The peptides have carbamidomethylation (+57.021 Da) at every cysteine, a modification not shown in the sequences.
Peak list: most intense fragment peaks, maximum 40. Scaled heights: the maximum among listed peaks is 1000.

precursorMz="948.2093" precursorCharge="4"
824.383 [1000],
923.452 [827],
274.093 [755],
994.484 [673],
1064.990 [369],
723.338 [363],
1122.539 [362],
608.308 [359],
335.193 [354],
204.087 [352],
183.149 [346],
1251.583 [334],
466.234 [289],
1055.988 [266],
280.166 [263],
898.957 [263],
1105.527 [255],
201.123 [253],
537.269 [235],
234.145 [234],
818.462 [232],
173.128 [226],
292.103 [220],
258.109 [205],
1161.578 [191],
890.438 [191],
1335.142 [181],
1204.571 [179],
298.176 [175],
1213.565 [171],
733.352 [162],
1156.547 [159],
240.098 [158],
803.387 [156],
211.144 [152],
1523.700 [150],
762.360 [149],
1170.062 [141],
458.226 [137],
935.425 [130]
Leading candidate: EDQKGQEHTIDELKQDSFPISLEQAVTDAAMTSK
Posterior probability: 0.90
Chemical formula: C160H257N43O61S
Calculated mass: 3788.8051 Da
Precursor mass error: +0.8 ppm
Bonds covered: 16 of 33
Species: Mus musculus
Order taken from the database: E1-L13, K14-Q15, D16-F18, P19-I20, S33-K34
Ions assigned: 173.128 internal IS-28, 183.149 internal PI-28, 201.123 internal IS, 211.144 internal PI, 234.145 y2, 240.098 internal QE-18, 258.109 internal QE, 280.166 internal PIS-18, 298.176 internal PIS, 335.193 y3, 458.226 internal SLEQ, 466.234 y4, 537.269 y5, 608.308 y6, 723.338 y7, 762.360 b13(2+), 824.383 y8, 890.438 b15(2+), 923.452 y9, 994.484 y10, 1055.988 b18-18(2+), 1064.990 b18(2+), 1105.527 y11-17, 1122.539 y11, 1170.062 b20(2+), 1204.571 b21-18(2+), 1213.565 b21(2+), 1251.583 y12, 1523.700 b13

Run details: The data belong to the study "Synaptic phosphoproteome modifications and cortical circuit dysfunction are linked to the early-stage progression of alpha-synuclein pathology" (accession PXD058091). Material from Mus musculus was analysed. Sample details: strain: C57; material: sensorimotor cortex homogenate; treatment: alpha-synuclein preformed fibrils; time: 3 months post-injection; extract: phosphopeptide enrichment (PolyMAC). The protease here was trypsin. Setup: Orbitrap Fusion Lumos, HCD.